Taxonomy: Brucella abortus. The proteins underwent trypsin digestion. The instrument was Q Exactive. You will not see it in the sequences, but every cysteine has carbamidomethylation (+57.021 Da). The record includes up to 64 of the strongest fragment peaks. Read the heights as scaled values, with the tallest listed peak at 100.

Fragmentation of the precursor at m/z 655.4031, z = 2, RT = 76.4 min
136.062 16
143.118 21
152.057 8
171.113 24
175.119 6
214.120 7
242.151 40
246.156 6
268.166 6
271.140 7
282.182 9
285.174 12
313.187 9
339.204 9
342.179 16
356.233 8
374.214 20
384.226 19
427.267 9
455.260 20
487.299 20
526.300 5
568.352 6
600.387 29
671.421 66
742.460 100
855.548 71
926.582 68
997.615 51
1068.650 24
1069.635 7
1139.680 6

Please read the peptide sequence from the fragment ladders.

Precursor m/z 655.4031 at 2+ works out to 1308.792 Da neutral mass.

Here is the y series, read from the C-terminus and starting from water plus a proton (19.018):
y1 175.119: +156.101 = R
y2 246.156: +71.037 = A
y3 374.214: +128.058 = Q
y4 487.299: +113.085 = L/I
y5 600.387: +113.088 = L/I
y6 671.421: +71.034 = A
y7 742.460: +71.039 = A
y8 855.548: +113.088 = L/I
y9 926.582: +71.034 = A
y10 997.615: +71.033 = A
y11 1068.650: +71.035 = A
y12 1139.680: +71.030 = A
Delta (MH+ - last y): 170.12 = a gap that could be A + V, or G + L/I

b ions, from the N-terminus, starting at a proton (1.007):
b2 171.113: +170.106 = a gap that could be A + V, or G + L/I
b3 242.151: +71.038 = A
b4 313.187: +71.036 = A
b5 384.226: +71.039 = A
b6 455.260: +71.034 = A
b7 568.352: +113.092 = L/I

Together the steps give <170.106>AAAALAALLQAR, with each open stretch written as its mass. Any L could be I.

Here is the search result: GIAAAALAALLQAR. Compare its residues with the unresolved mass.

GI accounts for the 170.106 gap (calc. 170.106).
Total: 1308.788 Da calculated, 1308.792 Da from the precursor.

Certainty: 99%
Explained peaks: 175.119 = y1 | 246.156 = y2 | 374.214 = y3 | 487.299 = y4 | 600.387 = y5 | 671.421 = y6 | 742.460 = y7 | 855.548 = y8 | 926.582 = y9 | 997.615 = y10 | 1068.650 = y11 | 1139.680 = y12 | 171.113 = b2 | 242.151 = b3 | 313.187 = b4 | 384.226 = b5 | 455.260 = b6 | 568.352 = b7 | 143.118 = a2 | 356.233 = a5 | 427.267 = a6 | 214.120 = internal AAA